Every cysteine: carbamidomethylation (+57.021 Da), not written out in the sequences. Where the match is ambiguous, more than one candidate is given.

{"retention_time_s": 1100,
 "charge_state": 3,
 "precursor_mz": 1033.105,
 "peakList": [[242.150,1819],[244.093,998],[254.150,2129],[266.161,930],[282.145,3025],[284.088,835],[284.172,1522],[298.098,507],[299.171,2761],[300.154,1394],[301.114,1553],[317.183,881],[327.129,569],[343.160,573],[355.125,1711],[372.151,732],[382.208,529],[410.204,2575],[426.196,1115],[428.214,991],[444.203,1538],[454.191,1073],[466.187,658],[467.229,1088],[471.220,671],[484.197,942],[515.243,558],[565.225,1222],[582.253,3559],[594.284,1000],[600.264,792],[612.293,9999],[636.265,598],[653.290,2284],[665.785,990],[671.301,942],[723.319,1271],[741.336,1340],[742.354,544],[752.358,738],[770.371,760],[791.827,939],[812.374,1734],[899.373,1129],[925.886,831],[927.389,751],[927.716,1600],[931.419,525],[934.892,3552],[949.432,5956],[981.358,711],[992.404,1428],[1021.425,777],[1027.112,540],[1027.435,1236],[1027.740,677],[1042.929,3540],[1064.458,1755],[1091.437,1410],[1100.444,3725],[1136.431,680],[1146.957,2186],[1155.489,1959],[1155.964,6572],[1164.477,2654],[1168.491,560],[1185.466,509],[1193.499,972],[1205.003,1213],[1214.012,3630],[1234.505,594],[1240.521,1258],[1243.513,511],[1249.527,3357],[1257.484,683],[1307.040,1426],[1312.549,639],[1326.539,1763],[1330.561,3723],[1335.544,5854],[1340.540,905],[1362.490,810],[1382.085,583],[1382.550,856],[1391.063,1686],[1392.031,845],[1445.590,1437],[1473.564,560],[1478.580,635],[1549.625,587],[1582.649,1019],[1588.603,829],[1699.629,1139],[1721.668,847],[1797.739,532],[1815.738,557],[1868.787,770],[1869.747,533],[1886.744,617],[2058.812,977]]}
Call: EGLQGDAVQDTDASQHDHEDHAEPACHK
Assignment confidence: confident, 99%
PTMs: only the fixed ones
Calculated mass: 3096.2864 Da
Explained intensity: 76%
Bond coverage: 23 of 27
Measured neutral mass: 3096.293 Da
Peptide ends: one end was not made by the enzyme
Order not shown by the fragments: E1-L3, S14-Q15, H27-K28
Interpreted peaks: y5 612.293 | y20-NH3++ 1155.964 | y8 949.432 | y24++ 1335.544 | y19++ 1100.444 | y11 1330.561 | y21++ 1214.012 | b6-H2O 582.253 | y16++ 934.892 | y18++ 1042.929 | y22++ 1249.527 | b3-H2O 282.145 | internal GLQ 299.171 | y20++ 1164.477 | b4-H2O 410.204 | b7-H2O 653.290 | internal LQ 242.150 | y24-H2O++ 1326.539 | y9 1064.458 | y7 812.374 | y25-NH3++ 1391.063 | internal QGD 301.114 | y3 444.203 | y2 284.172 | y12 1445.590 | y17++ 992.404 | y23++ 1307.040 | y19-H2O++ 1091.437 | b3 300.154 | y6 741.336 | y6-H2O 723.319 | y22-H2O++ 1240.521 | prec-NH3+++ 1027.435 | y21-H2O++ 1205.003 | y15++ 899.373 | y3-H2O 426.196 | b5-H2O 467.229 | y13 1582.649 | internal QD 244.093 | b4 428.214 | y11++ 665.785 | y10 1193.499 | b7 671.301 | y13++ 791.827 | y2-H2O 266.161 | y16-H2O++ 925.886 | b6 600.264 | y16 1868.787 | b8 770.371 | b8-H2O 752.358 | internal QGDA 372.151 | internal PACH 466.187 | y11-H2O 1312.549 | b23-H2O++ 1234.505 | internal VQD 343.160 | y4 515.243 | y15 1797.739 | y8-H2O 931.419 | b23++ 1243.513 | internal CH 298.098

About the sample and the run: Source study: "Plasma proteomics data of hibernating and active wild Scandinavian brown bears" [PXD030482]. Sample origin: Ursus arctos arctos. EDTA plasma denatured with deoxycholate, reduced, alkylated, 50K MWCO filtration, permeate trypsin digested, StageTip desalted; nanoLC (C18, 60 min gradient) Q Exactive HF, data-dependent top-20 HCD, positive mode. Experimental condition: material: blood plasma (EDTA); extract: 50K MWCO filter permeate. Digested with trypsin. Fragment spectra were generated by HCD and measured on Q Exactive HF.